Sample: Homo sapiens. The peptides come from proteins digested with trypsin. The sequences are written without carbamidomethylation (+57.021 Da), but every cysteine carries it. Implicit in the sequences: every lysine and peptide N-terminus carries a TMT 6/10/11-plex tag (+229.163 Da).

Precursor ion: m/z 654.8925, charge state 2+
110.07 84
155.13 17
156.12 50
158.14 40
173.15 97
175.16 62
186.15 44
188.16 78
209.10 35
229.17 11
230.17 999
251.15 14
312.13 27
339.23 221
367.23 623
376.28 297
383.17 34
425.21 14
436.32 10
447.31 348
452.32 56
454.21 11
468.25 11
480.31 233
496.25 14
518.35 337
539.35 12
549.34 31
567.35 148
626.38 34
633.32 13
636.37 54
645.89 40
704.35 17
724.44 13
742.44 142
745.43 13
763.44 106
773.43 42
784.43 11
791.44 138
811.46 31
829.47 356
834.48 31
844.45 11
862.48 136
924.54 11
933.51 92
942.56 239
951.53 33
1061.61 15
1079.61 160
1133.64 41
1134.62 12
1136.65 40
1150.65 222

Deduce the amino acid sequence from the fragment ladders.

Precursor: m/z 654.8925; charge: 2+; neutral mass: 1307.770 Da.

The y ladder begins at 19.018 (water plus a proton) and is read from the C-terminus:
y1 376.28: +357.26 = K(+229.16)
y2 447.31: +71.03 = A
y3 518.35: +71.04 = A
y5 742.44: +224.09 = a gap that fits H + S (order open)
y6 829.47: +87.03 = S
y7 942.56: +113.09 = L/I
Whole peptide (MH+) minus the last y ion: 366.22 = H with the terminal +229.16

For the b series, read from the N-terminus and start from a proton (1.007):
b1 367.23: +366.22 = H with the terminal +229.16
b2 480.31: +113.08 = L/I
b3 567.35: +87.04 = S
b5 791.44: +224.09 = a gap that fits H + S (order open)
b6 862.48: +71.04 = A
b7 933.51: +71.03 = A
MH+ less water exceeds the last b ion by 357.26, corresponding to K(+229.16)

That gives HLS[224.09 Da]AAK; these steps do not settle the rest. L stands for leucine or isoleucine, which have the same mass.

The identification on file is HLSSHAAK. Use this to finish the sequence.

- SH: calculated 224.091, observed 224.09
Whole peptide: calculated 1307.772 Da, measured 1307.770.

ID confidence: 99%
Assigned peaks: imm(H) (110.07), int HA (209.10), intact tag (230.17), int SSH (312.13), a1+ (339.23), b1+ (367.23), y1+ (376.28), int SSHA (383.17), int LSSH (425.21), y2+ (447.31), a2+ (452.32), b2+ (480.31), y3+ (518.35), a3+ (539.35), b3-H2O+ (549.34), b3+ (567.35), b4-H2O+ (636.37), parent-H2O++ (645.89), y5+ (742.44), a5+ (763.44), b5-H2O+ (773.43), b5+ (791.44), y6-H2O+ (811.46), y6+ (829.47), a6+ (834.48), b6+ (862.48), y7-H2O+ (924.54), b7+ (933.51), y7+ (942.56)